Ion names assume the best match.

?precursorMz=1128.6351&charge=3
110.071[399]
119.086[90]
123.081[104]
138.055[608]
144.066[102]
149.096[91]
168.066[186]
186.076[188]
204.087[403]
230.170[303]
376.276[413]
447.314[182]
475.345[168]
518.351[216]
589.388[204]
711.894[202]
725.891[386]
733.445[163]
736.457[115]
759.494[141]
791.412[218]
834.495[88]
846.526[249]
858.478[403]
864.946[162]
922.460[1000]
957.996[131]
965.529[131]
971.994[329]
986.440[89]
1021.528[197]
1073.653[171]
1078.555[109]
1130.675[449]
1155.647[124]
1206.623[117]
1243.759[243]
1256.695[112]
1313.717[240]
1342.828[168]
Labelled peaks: y1 at 376.276 | y2 at 447.314 | y3 at 518.351 | y4 at 589.388 | y6 at 759.494 | y7 at 846.526 | y10 at 1073.653 | y11 at 1130.675 | y12 at 1243.759 | y13 at 1342.828 | b1 at 144.066 | b5 at 858.478 | b8 at 1155.647 | b9 at 1256.695 | b10 at 1313.717 | b11^2 at 725.891 | b12^2 at 791.412 | b13^2 at 864.946 | b14^2 at 922.460 | b15^2 at 971.994 | b16^2 at 1021.528 | H immonium at 110.071 | whole tag at 230.170
Putative IDs: {"[+42.0106]-TDLEK[+229.1629]PSITGHMFDVVVIGGGISGLAAAK[+229.1629]": "very high"}
Modified residues: acetylation on the N-terminus, a TMT 6/10/11-plex tag on K5 and a TMT 6/10/11-plex tag on K29; Formula: C146[13C]8H253N35[15N]2O45S; Calculated monoisotopic mass: 3382.8576 Da; Precursor mass error: +7.6 ppm; Matched intensity: 68%; Cleavages seen: 20 of 28; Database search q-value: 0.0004; Protein match: Amine oxidase [flavin-containing] A (Maoa, Q64133); Neutral mass: 3382.883 Da; Stretches of unproven order: D2-K5, P6-I8, G20-I22, G24-L25

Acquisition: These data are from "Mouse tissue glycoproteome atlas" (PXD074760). The origin of the sample is Mus musculus. Sample conditions: strain: C57BL/6N; material: small intestine; extract: glycopeptide enriched (ZIC-HILIC); sex: 5 male and 5 female mice plus pooled reference in one TMT set. Protease used: trypsin. MS instrument: Orbitrap Exploris 240 | fragmentation: HCD.